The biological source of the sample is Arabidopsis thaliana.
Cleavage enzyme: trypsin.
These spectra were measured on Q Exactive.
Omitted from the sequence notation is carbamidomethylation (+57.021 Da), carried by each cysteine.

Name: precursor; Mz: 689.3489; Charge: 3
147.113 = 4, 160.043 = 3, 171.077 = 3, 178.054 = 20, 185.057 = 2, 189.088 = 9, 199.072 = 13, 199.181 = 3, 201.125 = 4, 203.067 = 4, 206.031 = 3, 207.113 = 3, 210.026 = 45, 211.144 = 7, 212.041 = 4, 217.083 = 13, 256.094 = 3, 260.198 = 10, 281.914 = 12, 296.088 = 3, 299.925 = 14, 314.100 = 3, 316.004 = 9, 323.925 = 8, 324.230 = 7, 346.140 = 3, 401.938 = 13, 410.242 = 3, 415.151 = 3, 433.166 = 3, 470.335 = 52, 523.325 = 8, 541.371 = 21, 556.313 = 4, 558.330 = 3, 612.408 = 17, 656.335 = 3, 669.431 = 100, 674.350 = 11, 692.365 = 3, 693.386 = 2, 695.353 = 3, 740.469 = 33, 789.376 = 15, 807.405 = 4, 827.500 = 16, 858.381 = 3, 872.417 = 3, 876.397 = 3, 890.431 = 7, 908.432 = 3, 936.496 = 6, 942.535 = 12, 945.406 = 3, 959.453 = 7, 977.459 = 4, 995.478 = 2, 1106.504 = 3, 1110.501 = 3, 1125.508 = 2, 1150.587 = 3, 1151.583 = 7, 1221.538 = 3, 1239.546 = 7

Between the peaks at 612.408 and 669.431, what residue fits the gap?
Here the gap is 57.023, a match for glycine (G) with its residue mass of 57.021.

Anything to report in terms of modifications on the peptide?
No modification to report.

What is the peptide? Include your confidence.
ESFSKLDTSEDSAGAAPLLK
Assignment confidence: 99%

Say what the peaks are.
- 669.431: y7
- 470.335: y4
- 740.469: y8
- 541.371: y5
- 612.408: y6
- 827.500: y9
- 789.376: b7-18
- 217.083: b2
- 199.072: b2-18
- 942.535: y10
- 674.350: b6-18
- 260.198: y2
- 189.088: a2
- 1239.546: b11
- 324.230: int. PLL
- 890.431: b8-18
- 211.144: int. PL
- 147.113: y1
- 977.459: b9-18
- 203.067: int. DS
- 346.140: b3-18
- 1221.538: b11-18
- 908.432: b8
- 1106.504: b10-18
- 692.365: b6
- 185.057: int. DS-18
- 995.478: b9

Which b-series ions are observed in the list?
b2, b6, b8, b9 and b11.

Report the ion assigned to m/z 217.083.
The m/z 217.083 peak is b2, meaning the first 2 residues (ES), charge 1+.

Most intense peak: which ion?
m/z: 669.431 | Ion: y7 | Description: the last 7 residues (GAAPLLK), charge 1+

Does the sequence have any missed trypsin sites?
Cleavage did not occur after K5; the total is 1.